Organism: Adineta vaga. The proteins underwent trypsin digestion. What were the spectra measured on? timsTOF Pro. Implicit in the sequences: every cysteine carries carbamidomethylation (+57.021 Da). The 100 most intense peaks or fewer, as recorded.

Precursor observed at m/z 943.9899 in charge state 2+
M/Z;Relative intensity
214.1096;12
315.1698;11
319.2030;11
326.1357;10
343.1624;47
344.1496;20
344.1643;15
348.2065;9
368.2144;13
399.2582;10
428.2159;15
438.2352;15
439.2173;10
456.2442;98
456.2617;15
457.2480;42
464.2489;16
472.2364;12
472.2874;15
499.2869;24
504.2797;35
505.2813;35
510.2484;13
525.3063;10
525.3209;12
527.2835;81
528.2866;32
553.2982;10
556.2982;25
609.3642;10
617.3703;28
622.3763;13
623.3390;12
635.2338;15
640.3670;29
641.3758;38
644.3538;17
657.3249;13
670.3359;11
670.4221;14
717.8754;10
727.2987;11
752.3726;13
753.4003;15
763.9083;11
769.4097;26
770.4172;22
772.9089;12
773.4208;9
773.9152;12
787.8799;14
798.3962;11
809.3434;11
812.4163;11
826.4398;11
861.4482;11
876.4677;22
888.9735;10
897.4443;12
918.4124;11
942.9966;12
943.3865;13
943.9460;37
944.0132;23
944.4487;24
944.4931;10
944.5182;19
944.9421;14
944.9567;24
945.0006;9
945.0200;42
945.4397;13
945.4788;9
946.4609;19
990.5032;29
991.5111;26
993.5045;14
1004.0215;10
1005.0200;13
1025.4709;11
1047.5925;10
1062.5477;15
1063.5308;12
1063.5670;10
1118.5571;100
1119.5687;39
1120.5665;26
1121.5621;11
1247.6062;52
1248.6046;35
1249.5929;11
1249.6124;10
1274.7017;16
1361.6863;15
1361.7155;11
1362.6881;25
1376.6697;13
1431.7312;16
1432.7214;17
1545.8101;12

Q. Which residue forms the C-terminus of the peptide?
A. Arginine, symbol R.

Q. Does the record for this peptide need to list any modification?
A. No, there is none to report.

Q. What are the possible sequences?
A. NVELALEGANQMISELR
Match probability: 0.99

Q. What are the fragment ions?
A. 315.1698 = a3, 326.1357 = b3-NH3, 343.1624 = b3, 344.1643 = b3 isotope, 438.2352 = b4-H2O, 439.2173 = b4-NH3, 456.2442 = b4, 457.2480 = b4 isotope, 499.2869 = a5, 504.2797 = y4, 527.2835 = b5, 528.2866 = b5 isotope, 617.3703 = y5, 623.3390 = b6-NH3, 640.3670 = b6, 763.9083 = y14-H2O++, 769.4097 = b7, 770.4172 = b7 isotope, 772.9089 = y14++, 826.4398 = b8, 876.4677 = y7, 990.5032 = y8, 991.5111 = y8 isotope, 993.5045 = b10-H2O, 1118.5571 = y10, 1119.5687 = y10 isotope, 1120.5665 = y10 2nd isotope, 1121.5621 = y10 3rd isotope, 1247.6062 = y11, 1248.6046 = y11 isotope, 1249.6124 = y11 2nd isotope, 1431.7312 = y13

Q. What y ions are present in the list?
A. y4, y5, y7, y8, y10, y11, y13 and y14.

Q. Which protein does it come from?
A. Rootletin-like protein (EDS130_LOCUS27565, A0A814ZHU5, Adineta ricciae), residues 979 to 995; the same sequence is also encoded elsewhere (other genes: 11).

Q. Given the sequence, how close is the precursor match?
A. theoretical_mz=943.9857; error=+4.5 ppm.

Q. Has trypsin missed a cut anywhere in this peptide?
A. It has none.